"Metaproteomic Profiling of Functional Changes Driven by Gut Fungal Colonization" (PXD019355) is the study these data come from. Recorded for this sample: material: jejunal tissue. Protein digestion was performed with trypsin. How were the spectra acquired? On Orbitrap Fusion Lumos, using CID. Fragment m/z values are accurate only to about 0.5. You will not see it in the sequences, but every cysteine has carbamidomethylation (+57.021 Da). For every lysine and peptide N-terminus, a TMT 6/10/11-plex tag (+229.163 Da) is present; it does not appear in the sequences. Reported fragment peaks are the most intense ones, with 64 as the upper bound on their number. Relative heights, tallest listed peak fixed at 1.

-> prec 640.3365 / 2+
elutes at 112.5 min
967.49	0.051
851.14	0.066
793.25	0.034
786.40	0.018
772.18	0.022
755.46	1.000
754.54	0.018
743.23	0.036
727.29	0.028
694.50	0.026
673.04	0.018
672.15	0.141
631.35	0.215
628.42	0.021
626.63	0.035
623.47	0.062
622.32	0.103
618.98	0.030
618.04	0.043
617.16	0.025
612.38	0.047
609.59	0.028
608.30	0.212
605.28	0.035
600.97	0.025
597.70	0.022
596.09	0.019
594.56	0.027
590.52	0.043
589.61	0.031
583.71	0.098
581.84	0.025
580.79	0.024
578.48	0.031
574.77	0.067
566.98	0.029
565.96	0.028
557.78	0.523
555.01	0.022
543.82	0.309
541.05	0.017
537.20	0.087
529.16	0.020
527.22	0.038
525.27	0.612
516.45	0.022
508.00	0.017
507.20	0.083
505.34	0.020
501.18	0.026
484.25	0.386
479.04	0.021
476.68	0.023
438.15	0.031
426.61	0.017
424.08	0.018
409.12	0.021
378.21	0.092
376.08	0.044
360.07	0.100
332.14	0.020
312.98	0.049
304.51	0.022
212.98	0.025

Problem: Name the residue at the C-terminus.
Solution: Phenylalanine (F)

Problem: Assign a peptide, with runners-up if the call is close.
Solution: AHVAFPDFF (almost certain, 99%)

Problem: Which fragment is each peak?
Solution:
| m/z | ion |
|---|---|
| 312.98 | y2 |
| 378.21 | b5²⁺ |
| 438.15 | b2 |
| 484.25 | b7²⁺ |
| 507.20 | y4-H2O |
| 525.27 | y4 |
| 537.20 | b3 |
| 557.78 | b8²⁺ |
| 608.30 | b4 |
| 631.35 | precursor-H2O²⁺ |
| 672.15 | y5 |
| 673.04 | y5 M+1 |
| 743.23 | y6 |
| 755.46 | b5 |
| 967.49 | b7 |